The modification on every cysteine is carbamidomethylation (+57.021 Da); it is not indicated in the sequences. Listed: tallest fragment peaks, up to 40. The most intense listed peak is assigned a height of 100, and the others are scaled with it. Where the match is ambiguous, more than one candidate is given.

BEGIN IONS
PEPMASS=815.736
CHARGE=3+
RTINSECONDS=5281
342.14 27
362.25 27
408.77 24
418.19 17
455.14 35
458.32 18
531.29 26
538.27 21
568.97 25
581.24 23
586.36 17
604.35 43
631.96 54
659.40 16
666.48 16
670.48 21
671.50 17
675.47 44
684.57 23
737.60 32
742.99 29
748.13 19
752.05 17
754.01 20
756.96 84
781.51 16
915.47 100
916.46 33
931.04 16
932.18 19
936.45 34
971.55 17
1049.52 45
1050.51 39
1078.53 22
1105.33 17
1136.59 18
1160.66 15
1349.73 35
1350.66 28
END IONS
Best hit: FAAQIQNYLSSGSYVPDEITNK
Est. probability: 0.99
Modified residues: none
Molecular formula: C109H165N27O37
Explained intensity: 58%
Protein: Adenylate kinase (adk, Q601J4)
Protein's organism: Mesomycoplasma hyopneumoniae
Precursor neutral mass: 2444.186 Da
Order taken from the database: F1-Q4, N7-Y8, S11-S13, P16-D17, E18-I19, T20-K22
Assigned peaks: 362.25 is y3+ | 408.77 is y7++ | 418.19 is b4+ | 458.32 is y8++ or y4-NH3+ | 531.29 is b5+ | 568.97 is b10++ | 586.36 is y5-H2O+ | 604.35 is y5+ | 631.96 is b12-H2O++ | 659.40 is b6+ | 675.47 is b13-H2O++ | 684.57 is b13++ | 756.96 is b14-H2O++ | 915.47 is y8+ | 916.46 is y8+ isotope | 936.45 is b8+ | 1049.52 is b9+ | 1078.53 is y9+ | 1136.59 is b10+

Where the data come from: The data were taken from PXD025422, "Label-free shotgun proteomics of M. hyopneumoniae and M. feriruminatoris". The study's record names Mesomycoplasma hyopneumoniae 232 and Mycoplasma feriruminatoris. Sample conditions: strain: 232; material: cells; medium: Hayflick medium without glucose with 0.5% sodium pyruvate; time: 48 h growth. Digested with trypsin. These are CID spectra acquired on LTQ Orbitrap Velos. The fragment scans are low resolution (about ±0.5 m/z).